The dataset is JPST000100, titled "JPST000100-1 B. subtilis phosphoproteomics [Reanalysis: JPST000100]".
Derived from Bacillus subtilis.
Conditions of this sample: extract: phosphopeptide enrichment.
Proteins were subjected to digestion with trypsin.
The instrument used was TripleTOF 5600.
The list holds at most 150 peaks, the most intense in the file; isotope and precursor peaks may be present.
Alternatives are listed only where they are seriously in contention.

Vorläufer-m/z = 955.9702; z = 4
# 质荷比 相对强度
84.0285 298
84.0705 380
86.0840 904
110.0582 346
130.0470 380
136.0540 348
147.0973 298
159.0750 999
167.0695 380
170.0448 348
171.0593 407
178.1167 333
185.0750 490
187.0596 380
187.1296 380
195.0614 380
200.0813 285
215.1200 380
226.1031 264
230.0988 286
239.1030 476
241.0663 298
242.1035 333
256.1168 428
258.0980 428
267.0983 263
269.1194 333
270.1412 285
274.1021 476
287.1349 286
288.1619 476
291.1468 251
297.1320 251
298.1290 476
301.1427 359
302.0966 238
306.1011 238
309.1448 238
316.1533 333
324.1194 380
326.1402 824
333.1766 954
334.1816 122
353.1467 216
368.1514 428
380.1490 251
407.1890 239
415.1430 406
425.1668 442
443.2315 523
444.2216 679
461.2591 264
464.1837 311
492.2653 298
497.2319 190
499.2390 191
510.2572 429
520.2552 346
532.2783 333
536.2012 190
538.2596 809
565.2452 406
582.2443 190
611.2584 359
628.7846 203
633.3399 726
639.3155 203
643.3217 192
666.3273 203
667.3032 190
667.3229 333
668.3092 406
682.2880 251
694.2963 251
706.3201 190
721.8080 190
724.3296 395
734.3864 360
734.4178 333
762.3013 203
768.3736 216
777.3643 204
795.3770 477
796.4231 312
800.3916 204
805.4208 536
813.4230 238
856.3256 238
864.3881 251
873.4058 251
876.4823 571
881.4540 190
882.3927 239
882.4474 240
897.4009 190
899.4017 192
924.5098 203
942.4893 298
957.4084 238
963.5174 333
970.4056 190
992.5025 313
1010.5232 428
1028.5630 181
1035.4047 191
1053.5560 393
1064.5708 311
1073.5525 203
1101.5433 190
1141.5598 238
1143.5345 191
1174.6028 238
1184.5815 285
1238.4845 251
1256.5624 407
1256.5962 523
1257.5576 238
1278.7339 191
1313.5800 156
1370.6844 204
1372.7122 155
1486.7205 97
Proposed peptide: IGETHEGASQMDWMEQEQERGITITSAATTAQWK (90%)
Mods: none | Formula: C161H250N46O58S2 | Monoisotopic mass: 3819.7469 Da | Matched intensity: 17% | Cleavages seen: 11 of 33 | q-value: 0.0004 | Protein: Elongation factor G (fusA, P80868) | Measured neutral mass: 3819.852 Da | Residues whose order the peaks leave open: I1-H5, Q10-W13, M14-A27, Q32-K34
Explained peaks:
y3 +QWK	461.2591
y4 +A	532.2783
y5 +T	633.3399
y6 +T	734.3864
y7 +A	805.4208
b5	538.2596
b6 +E	667.3032
b7 +G	724.3296
b8 +A	795.3770
b9 +S	882.3927
b13²⁺	721.8080
y3-NH3	444.2216
b5-H2O	520.2552
b7-H2O	706.3201
b8-H2O	777.3643
b9-H2O	864.3881
b18-H2O²⁺	1035.4047
b23-H2O²⁺	1313.5800
a6	639.3155